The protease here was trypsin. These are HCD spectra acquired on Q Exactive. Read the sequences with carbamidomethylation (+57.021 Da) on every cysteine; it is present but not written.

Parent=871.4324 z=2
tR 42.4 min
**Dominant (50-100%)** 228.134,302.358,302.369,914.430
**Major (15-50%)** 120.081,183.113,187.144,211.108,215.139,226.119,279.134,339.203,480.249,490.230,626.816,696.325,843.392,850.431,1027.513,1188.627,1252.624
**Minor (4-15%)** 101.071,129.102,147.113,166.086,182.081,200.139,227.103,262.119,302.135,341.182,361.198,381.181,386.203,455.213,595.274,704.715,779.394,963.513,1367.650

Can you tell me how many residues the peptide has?
It contains 15 residues.

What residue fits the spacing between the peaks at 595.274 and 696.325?
The gap amounts to 101.051; the matching residue is threonine (T) at residue mass 101.048.

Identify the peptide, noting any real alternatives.
LNFDPQIAFTDVM[+15.9949]SK (very high)

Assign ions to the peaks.
228.134 is b2, 914.430 is y8, 226.119 is internal PQ, 1252.624 is y11, 1188.627 is y11-CH4SO, 490.230 is b4, 1027.513 is y9, 120.081 is immonium F, 843.392 is y7, 850.431 is y8-CH4SO, 626.816 is y11 2+, 339.203 is internal PQI, 480.249 is y4, 696.325 is y6, 211.108 is b2-NH3, 101.071 is immonium Q, 200.139 is a2, 129.102 is y1-H2O, 595.274 is y5, 381.181 is y3, 262.119 is internal NF, 1367.650 is y12, 963.513 is y9-CH4SO, 147.113 is y1, 779.394 is y7-CH4SO

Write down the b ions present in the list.
b2 and b4.

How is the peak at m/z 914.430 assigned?
m/z 914.430, ion y8, the last 8 residues (AFTDVMSK), charge 1+.

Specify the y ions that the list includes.
y1, y3, y4, y5, y6, y7, y8, y9, y11 and y12.